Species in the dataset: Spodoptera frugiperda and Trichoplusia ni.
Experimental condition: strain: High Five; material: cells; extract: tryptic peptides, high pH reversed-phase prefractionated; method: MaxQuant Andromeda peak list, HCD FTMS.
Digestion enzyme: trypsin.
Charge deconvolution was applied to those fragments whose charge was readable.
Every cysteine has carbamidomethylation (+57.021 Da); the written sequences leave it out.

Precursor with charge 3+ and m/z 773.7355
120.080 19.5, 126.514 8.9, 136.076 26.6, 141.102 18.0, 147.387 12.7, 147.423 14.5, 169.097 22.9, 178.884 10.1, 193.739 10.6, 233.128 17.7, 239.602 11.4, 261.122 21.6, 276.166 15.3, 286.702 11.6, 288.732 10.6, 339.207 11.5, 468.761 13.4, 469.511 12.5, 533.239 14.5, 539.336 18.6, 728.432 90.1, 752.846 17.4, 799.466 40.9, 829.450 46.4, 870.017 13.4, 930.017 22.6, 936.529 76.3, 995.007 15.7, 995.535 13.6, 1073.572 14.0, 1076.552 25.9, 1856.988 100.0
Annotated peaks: y2 +TR = 276.17 | y6 = 728.43 | y7 +A = 799.47 | y8 +H = 936.53 | y8++ = 468.76 | y9 +H = 1073.57 | y17 = 1856.99 | b2 +AP = 169.10 | a2 = 141.10 | int. PY-CO = 233.13 | int. PY = 261.12 | imm. Y = 136.08
Possible sequences:
  APYMSLGQDVALHHAPLLETR 0.90
Theoretical neutral mass: 2318.1841 Da
Matched intensity: 59%
Bonds covered: 7 of 20
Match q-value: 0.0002
Source protein: Esterase FE4-like (LOC113492818, A0A7E5VDE7)
Position in protein: 515-535
Order not shown by the fragments: A1-P2, Y3-M4, S5-L12, P16-E19, T20-R21